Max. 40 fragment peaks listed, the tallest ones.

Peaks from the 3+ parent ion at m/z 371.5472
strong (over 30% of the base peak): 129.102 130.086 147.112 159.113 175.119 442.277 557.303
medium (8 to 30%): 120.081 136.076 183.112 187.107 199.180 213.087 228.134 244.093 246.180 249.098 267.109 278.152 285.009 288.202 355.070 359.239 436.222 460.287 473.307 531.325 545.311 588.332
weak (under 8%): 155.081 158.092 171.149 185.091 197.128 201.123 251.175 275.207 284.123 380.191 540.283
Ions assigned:
- y1 +K, 147.112
- y2 +V, 246.180
- y5 +GAV, 473.307
- y6 +N[Deamidated], 588.332
- y1-H2O, 129.102
- y1-NH3, 130.086
Putative peptide: IKPDAN[Deamidated]GAVVK
Reliability: 0.98
Precursor mass error: -3.5 ppm
Bond coverage: 4 of 10
Neutral mass: 1111.620 Da

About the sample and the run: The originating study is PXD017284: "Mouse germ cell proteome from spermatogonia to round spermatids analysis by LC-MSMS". The sample was prepared from Mus musculus. The sample: material: male germ cells; time: round spermatids; fraction: fraction 1. The peptides come from proteins digested with trypsin. For these measurements the instrument was Q Exactive HF and fragmentation was done by HCD.